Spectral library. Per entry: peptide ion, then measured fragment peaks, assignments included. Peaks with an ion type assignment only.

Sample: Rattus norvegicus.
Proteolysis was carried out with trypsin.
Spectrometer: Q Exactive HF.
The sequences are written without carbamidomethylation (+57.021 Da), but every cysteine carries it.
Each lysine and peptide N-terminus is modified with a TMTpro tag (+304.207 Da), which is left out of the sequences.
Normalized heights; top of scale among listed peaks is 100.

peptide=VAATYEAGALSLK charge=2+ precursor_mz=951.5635
305.214 17 whole tag
376.288 15 a1+
404.283 44 b1+
451.320 39 y1+
475.320 16 b2+
546.358 16 b3+
564.404 10 y2+
647.405 14 b4+
651.436 20 y3+
764.520 12 y4+
810.468 9 b5+
835.557 6 y5+
892.579 15 y6+
939.511 20 b6+
963.616 16 y7+
1010.548 16 b7+
1067.570 14 b8+
1092.658 9 y8+
1138.607 19 b9+
1251.693 15 b10+
1255.724 8 y9+
1320.713 5 b11-H2O+
1338.722 9 b11+
1356.771 7 y10+
1427.808 6 y11+
1433.800 5 b12-H2O+
1498.844 12 y12+
1902.122 100 p+
How sure: 0.99

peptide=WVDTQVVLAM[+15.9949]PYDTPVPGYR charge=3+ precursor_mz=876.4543
136.076 6 immonium Y
175.119 12 y1+
230.114 8 int. TQ
305.215 8 whole tag
376.151 7 int. PYD
475.230 10 y4-NH3+
477.200 5 int. PYDT
491.294 11 b1+
492.257 29 y4+
590.363 17 b2+
688.378 26 y6+
705.390 35 b3+
788.427 20 b4-H2O+
789.426 46 y7+
806.437 24 b4+
904.451 15 y8+
906.502 12 a5+
916.485 29 b5-H2O+
934.496 89 b5+
1015.548 5 b6-H2O+
1033.564 87 b6+
1067.516 9 y9+
1132.633 43 b7+
1164.569 100 y10+
1245.720 11 b8+
1247.606 19 y11-CH4SO+
1311.595 7 y11+
1316.757 7 b9+
1318.644 21 y12-CH4SO+
1382.642 6 y12+
1431.728 10 y13-CH4SO+
How sure: 0.99

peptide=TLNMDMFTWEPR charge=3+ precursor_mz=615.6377
120.081 58 immonium F
158.092 5 y1-NH3+
159.092 17 immonium W
175.119 19 y1+
200.139 5 int. LN-CO
219.080 4 int. MD-CO
228.134 10 int. LN
247.075 10 int. MD
255.145 25 y2-NH3+
260.139 5 int. TW-CO
272.172 100 y2+
288.134 4 int. TW
305.214 7 whole tag
401.214 11 y3+
406.262 30 b1+
519.346 31 b2+
587.293 42 y4+
633.389 88 b3+
688.341 69 y5+
764.429 13 b4+
817.399 10 y6-H2O+
835.409 59 y6+
862.429 14 b5-NH3+
879.456 97 b5+
948.438 5 y7-H2O+
966.450 29 y7+
1010.497 19 b6+
1063.466 4 y8-H2O+
1081.477 20 y8+
How sure: 0.99

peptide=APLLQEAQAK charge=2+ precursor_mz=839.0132
183.149 4 int. PL-CO
211.144 6 int. PL
305.214 18 whole tag
348.257 22 a1+
376.251 83 b1+
451.320 29 y1+
452.287 5 int. PLLQ
473.304 3 b2+
522.357 25 y2+
558.394 7 a3+
581.329 5 int. PLLQE
586.388 23 b3+
633.390 6 y3-NH3+
650.416 16 y3+
652.367 6 int. PLLQEA
671.478 5 a4+
699.473 21 b4+
721.453 27 y4+
827.531 15 b5+
830.009 3 p-H2O++
832.485 3 y5-H2O+
850.495 20 y5+
928.579 2 a6+
956.574 17 b6+
960.545 2 y6-H2O+
961.528 8 y6-NH3+
978.554 19 y6+
1027.611 13 b7+
1091.639 16 y7+
1127.678 2 a8+
1155.670 15 b8+
1204.721 3 y8+
1226.708 10 b9+
1283.771 2 y9-H2O+
1284.751 5 y9-NH3+
1301.775 61 y9+
1677.019 100 p+
How sure: 0.99